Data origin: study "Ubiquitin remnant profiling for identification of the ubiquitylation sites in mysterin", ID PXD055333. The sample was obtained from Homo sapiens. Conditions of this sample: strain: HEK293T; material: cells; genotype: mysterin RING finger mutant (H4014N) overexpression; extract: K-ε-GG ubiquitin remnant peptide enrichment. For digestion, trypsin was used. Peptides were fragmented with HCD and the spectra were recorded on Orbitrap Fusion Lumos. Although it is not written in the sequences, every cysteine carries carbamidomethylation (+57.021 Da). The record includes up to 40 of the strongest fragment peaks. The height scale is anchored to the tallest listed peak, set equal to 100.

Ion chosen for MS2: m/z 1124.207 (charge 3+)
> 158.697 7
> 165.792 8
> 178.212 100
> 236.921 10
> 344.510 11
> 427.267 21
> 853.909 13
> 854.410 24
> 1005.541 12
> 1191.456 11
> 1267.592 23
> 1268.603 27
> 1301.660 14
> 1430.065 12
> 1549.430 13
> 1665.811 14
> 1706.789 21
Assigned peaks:
ion	m/z
y11	1267.592
y15	1706.789
y15^2	853.909
b3 +AK(+114.04)I	427.267
b11	1301.660
y15^2 M+1	854.410
y11 M+1	1268.603
Ranking:
#1 AK(+114.04)IPFSACLQAFSEPENVDDFWSSALQAK 60%
#2 another sequence or form 40%
Precursor neutral mass: 3369.599 Da